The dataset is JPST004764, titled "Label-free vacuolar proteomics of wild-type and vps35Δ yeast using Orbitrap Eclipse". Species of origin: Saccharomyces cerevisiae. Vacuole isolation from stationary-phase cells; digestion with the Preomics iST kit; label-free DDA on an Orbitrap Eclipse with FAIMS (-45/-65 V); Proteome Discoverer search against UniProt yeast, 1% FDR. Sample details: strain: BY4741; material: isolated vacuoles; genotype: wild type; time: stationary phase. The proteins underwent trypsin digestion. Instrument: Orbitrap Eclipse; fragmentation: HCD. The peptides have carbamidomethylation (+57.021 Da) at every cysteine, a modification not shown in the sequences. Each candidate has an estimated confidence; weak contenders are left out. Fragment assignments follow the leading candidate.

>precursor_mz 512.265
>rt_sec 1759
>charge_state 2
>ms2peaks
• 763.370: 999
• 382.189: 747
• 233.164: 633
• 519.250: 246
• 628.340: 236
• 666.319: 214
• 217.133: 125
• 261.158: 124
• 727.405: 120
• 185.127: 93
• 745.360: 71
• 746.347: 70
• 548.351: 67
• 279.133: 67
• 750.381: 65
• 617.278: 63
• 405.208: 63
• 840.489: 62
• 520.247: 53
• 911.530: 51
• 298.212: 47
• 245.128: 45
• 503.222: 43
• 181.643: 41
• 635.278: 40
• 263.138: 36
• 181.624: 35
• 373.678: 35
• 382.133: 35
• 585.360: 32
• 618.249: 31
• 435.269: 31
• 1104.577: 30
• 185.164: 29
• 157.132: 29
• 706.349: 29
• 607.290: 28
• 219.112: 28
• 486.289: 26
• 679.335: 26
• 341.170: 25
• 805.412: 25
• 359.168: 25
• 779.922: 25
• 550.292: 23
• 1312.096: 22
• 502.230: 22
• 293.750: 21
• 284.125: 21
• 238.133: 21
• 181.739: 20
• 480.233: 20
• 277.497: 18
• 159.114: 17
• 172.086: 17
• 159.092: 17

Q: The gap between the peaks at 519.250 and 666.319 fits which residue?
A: The gap amounts to 147.069; the matching residue is phenylalanine (F) at residue mass 147.068.

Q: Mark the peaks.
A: 217.133 (int. PF-CO) | 233.164 (a2) | 245.128 (int. PF) | 261.158 (b2) | 359.168 (int. PFN) | 373.678 (y7-NH3^2) | 382.189 (y7^2) | 405.208 (y4) | 503.222 (int. PFNGS) | 519.250 (y5) | 666.319 (y6) | 745.360 (b7-H2O) | 746.347 (b7-NH3) | 763.370 (b7)

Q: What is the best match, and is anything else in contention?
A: FLPFNGSNK (0.99)

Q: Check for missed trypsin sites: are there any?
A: Count: 0.